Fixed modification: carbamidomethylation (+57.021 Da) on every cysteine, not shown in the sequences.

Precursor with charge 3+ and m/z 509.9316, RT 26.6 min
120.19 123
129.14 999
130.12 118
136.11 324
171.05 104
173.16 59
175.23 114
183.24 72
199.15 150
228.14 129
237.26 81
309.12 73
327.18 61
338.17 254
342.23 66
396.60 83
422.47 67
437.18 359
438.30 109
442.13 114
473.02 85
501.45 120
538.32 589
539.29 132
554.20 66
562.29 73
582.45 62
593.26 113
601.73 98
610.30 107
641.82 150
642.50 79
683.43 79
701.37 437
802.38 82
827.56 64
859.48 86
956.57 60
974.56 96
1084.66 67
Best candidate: VKPTQDGTYTVYR (confident, 99%)
Modified residues: none | Chemical formula: C68H106N18O22 | Theoretical neutral mass: 1526.7729 Da | Mass error: +0.0 ppm | Matched intensity: 52% | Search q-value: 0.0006 | Organism: Methylorubrum extorquens | Precursor neutral mass: 1526.773 Da | Order not shown by the fragments: V1-K2, P3-Q5
What each peak is:
y1: 175.23
y2: 338.17
y3: 437.18
y4: 538.32
y5: 701.37
y6: 802.38
y7: 859.48
y8: 974.56
b2: 228.14
b5: 554.20
b8: 827.56
y5-H2O: 683.43
y10-H2O++: 593.26
y11-H2O++: 641.82
imm. Y: 136.11
y3 13C: 438.30
y4 13C: 539.29

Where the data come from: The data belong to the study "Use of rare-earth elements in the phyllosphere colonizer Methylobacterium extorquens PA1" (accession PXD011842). The sample originates from Methylorubrum extorquens PA1. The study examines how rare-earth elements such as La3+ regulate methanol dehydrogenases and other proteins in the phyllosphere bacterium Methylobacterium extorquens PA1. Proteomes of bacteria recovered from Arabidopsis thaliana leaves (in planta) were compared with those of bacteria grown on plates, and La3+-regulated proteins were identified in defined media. Protease: trypsin. Spectra were recorded on Orbitrap Fusion using HCD fragmentation. Fragment tolerance: 0.5 m/z.